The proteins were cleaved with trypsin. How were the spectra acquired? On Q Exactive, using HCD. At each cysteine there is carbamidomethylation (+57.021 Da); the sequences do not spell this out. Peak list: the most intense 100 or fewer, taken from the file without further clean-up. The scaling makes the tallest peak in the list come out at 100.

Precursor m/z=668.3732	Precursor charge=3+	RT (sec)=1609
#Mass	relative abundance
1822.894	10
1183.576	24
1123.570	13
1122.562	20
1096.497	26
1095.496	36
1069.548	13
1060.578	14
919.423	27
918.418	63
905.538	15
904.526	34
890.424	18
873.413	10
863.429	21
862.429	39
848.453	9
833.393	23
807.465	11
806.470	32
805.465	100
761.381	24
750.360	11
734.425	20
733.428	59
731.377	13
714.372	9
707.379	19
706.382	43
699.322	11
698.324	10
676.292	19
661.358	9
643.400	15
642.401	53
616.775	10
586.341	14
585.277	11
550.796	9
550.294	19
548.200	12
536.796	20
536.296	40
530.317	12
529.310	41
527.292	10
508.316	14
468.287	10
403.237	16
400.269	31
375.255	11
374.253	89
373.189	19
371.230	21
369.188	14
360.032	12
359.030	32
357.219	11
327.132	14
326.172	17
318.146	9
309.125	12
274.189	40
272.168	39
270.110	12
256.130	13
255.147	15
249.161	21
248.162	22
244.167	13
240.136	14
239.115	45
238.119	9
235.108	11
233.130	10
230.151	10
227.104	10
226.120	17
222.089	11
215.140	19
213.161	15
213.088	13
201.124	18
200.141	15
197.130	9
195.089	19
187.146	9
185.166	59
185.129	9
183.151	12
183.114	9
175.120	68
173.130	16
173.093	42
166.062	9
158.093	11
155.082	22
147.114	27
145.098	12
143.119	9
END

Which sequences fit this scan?
(-17.03)-QSFKKEPGTLVYIEKPR - 99%

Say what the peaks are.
[(805.465, "y6"), (175.120, "y1"), (642.401, "y5"), (529.310, "y4"), (272.168, "y2"), (904.526, "y7"), (806.470, "y6 iso1"), (400.269, "y3"), (371.230, "internal-IEK"), (550.294, "b10^2"), (403.237, "y6^2"), (643.400, "y5 iso1"), (905.538, "y7 iso1"), (255.147, "y2-NH3"), (731.377, "b6"), (256.130, "internal-PGT"), (530.317, "y4 iso1"), (158.093, "y1-NH3"), (468.287, "internal-IEKP"), (318.146, "a3"), (550.796, "b10^2 iso1"), (238.119, "internal-PGT-H2O")]

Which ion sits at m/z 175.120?
The signal at m/z 175.120 is annotated y1: the last residue (R), charge 1+.